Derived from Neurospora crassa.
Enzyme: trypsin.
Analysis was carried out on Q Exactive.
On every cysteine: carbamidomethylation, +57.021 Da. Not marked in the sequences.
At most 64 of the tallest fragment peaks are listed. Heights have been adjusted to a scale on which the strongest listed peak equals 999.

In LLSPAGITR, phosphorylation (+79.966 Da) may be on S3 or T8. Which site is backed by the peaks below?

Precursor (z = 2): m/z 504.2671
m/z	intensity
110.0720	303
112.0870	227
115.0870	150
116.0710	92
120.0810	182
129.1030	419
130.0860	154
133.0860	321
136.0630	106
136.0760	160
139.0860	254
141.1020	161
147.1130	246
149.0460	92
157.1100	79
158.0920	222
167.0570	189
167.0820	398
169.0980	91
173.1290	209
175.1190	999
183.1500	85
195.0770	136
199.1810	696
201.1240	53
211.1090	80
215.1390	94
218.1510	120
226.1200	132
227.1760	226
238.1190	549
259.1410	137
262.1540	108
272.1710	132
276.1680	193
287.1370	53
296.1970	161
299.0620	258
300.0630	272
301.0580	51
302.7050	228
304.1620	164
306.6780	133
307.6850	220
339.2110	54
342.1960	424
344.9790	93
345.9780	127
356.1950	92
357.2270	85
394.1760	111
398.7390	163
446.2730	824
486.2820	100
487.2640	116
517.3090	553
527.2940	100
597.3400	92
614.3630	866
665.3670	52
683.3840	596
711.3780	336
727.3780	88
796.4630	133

The site is S3, that is, LLS[Phospho]PAGITR. Judged by y4 at 446.2730, y5 at 517.3090 and y6 at 614.3630, the fit is to S3 and not to T8.

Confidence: confident
Fragment annotation:
ion	m/z
y1	175.1190
y6	614.3630
y4	446.2730
a2	199.1810
y7-H3PO4	683.3840
y5	517.3090
y7-H3PO4^2+	342.1960
Imm-R-NH3	112.0870
b2	227.1760
y1-NH3	158.0920
y6^2+	307.6850
y2	276.1680
y8-H3PO4^2+	398.7390
b3-H3PO4	296.1970
int PA-CO	141.1020
y2-NH3	259.1410
y8-H3PO4	796.4630
int PAG	226.1200
b3	394.1760
int IT	215.1390
y6-NH3	597.3400
int PA	169.0980
y1-H2O	157.1100